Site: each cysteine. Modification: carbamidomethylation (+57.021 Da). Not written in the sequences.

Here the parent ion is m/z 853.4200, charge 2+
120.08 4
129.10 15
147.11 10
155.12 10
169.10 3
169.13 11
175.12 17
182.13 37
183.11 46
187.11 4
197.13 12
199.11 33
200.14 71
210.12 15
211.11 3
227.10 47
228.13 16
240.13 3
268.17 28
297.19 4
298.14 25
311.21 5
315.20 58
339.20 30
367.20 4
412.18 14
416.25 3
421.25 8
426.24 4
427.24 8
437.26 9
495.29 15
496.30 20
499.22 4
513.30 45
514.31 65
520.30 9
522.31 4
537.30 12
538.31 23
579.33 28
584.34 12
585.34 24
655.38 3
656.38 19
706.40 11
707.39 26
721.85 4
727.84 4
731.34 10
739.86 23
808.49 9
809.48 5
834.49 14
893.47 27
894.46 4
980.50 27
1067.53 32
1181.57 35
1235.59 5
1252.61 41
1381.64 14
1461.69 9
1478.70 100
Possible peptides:
1. QVPEANSSWQGTFVR, probability 0.99
Mods: none; Molecular formula: C75H112N22O24; Bond coverage: 12 of 14; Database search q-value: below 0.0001; Precursor neutral mass: 1704.825 Da; Stretches of unproven order: Q1-V2, F13-V14
What each peak is:
  120.08 immonium F
  169.13 internal-VP-CO
  175.12 y1
  197.13 internal-VP
  199.11 internal-PE-CO
  200.14 a2
  210.12 b2-H2O
  211.11 b2-NH3
  227.10 internal-PE
  228.13 b2
  297.19 a3
  298.14 internal-PEA
  412.18 internal-PEAN
  421.25 y3
  499.22 internal-PEANS
  522.31 y4
  579.33 y5
  707.39 y6
  731.34 y13-NH3++
  739.86 y13++
  893.47 y7
  980.50 y8
  1067.53 y9
  1181.57 y10
  1235.59 y11-NH3
  1252.61 y11
  1381.64 y12
  1461.69 y13-NH3
  1478.70 y13

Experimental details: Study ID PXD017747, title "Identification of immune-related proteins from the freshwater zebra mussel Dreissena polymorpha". This sample is of Dreissena polymorpha origin. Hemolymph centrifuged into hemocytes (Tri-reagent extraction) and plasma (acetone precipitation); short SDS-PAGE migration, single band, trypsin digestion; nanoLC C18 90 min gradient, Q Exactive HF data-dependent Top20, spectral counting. Enzymatic digestion was performed using trypsin. Note that the instrument was Q Exactive HF.